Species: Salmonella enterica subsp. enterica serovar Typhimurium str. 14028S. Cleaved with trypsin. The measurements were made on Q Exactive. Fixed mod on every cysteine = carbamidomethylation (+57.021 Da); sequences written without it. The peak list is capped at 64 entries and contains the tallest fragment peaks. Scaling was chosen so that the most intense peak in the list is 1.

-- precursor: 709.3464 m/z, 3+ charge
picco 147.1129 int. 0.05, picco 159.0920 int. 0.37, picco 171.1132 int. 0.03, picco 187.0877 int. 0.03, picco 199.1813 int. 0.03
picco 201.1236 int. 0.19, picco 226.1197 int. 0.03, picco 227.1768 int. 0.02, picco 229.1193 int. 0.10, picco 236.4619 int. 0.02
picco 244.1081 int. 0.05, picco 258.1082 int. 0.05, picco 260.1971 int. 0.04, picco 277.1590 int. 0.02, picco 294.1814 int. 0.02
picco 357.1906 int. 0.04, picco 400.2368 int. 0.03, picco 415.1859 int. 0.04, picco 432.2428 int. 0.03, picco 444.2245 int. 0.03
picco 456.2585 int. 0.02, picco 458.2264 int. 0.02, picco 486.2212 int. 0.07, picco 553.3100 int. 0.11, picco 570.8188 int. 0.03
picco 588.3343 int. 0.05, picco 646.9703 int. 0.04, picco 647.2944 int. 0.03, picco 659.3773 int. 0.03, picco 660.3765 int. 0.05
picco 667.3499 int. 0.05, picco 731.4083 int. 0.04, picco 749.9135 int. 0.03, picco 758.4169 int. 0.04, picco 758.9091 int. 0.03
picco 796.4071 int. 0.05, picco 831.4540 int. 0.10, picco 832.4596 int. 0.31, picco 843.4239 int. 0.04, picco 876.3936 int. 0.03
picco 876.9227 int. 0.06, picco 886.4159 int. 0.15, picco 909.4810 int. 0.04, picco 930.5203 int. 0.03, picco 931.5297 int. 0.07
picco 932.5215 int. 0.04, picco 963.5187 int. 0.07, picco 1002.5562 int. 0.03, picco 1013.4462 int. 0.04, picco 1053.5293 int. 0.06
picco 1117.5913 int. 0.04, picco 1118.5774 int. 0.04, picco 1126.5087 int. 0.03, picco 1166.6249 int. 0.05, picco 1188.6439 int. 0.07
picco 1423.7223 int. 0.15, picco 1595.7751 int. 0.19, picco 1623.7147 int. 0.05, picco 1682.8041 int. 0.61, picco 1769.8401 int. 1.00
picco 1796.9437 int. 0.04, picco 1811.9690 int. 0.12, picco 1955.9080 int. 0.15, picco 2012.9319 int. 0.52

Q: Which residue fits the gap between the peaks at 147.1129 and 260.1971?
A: Gap: 113.0842 | Match: leucine or isoleucine (L/I) | Residue mass: 113.0841

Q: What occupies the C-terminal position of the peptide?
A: It is lysine (K).

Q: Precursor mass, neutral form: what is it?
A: Taking the proton mass 1.00728 off the m/z and then multiplying by 3 gives 2125.017 Da.

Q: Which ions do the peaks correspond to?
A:
ion	m/z
y1 +K	147.11
y2 +I	260.20
y9	1166.62
y11 +QE	1423.72
y13 +GD	1595.78
y14 +S	1682.80
y15 +S	1769.84
y16 +W	1955.91
y17 +G	2012.93
b2 +LG	171.11
b3 +W	357.19
b4 +S	444.22
GW internal	244.11
QE internal	258.11
DQEI internal	486.22
immonium W	159.09

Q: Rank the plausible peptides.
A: LGWSSGDQEIFTREEMIK
Probability: 0.99

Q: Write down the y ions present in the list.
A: y1, y2, y9, y11, y13, y14, y15, y16 and y17.

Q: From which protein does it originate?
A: Glutamate--tRNA ligase (gltX, P0A2K3, Salmonella typhimurium), residues 267 to 284; it is shared, with other genes numbering 2.

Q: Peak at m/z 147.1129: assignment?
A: Assignment for m/z 147.1129: y1, i.e. the last residue (K), charge 1+.

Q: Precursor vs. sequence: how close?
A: We calculate m/z 709.3456, so the error is +1.1 ppm.